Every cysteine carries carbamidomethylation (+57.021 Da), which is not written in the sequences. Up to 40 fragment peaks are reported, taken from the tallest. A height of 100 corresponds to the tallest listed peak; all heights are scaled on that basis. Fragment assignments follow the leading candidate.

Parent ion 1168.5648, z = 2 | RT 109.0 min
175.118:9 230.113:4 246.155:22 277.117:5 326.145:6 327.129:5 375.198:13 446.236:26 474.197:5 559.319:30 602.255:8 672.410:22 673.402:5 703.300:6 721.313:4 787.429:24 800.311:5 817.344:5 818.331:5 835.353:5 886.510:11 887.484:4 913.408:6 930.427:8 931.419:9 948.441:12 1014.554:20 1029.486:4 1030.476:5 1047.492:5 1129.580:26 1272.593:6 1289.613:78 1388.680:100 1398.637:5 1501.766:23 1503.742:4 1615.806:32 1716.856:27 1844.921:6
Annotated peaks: {"175.118": "y1", "230.113": "int. TQ", "246.155": "y2", "277.117": "b2", "375.198": "y3", "446.236": "y4", "474.197": "b5-H2O", "559.319": "y5", "602.255": "b6-H2O", "703.300": "b7-H2O", "721.313": "b7", "787.429": "y7", "817.344": "b8-H2O", "818.331": "b8-NH3", "835.353": "b8", "930.427": "b9-H2O", "931.419": "b9-NH3", "948.441": "b9", "1014.554": "y9", "1030.476": "b10-NH3", "1129.580": "y10", "1272.593": "y11-NH3", "1289.613": "y11", "1388.680": "y12", "1501.766": "y13", "1615.806": "y14", "1716.856": "y15", "1844.921": "y16"}
Peptide call: FEGGTQTNIVCDQVDILAEAR
Conf.: very high, 99%
Runners-up: none
Precursor error: +1.5 ppm | Explained intensity: 86% | Backbone bonds with an ion: 15 of 20 | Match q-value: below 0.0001 | Source protein: Deacylase (BATR1942_10265, A0ABM5LYL4) | Protein's organism: Bacillus atrophaeus | Measured neutral mass: 2335.115 Da | Residues the ladder does not order: F1-E2, G3-T5, Q13-V14, D15-I16

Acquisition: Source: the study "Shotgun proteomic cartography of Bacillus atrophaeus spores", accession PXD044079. Sampled organism(s): Bacillus atrophaeus ATCC 9372. Conditions of this sample: strain: ATCC 9372; material: spores; extract: SDS-PAGE single band, trypsin digest. Protease: trypsin. Instrument for these spectra: Q Exactive HF.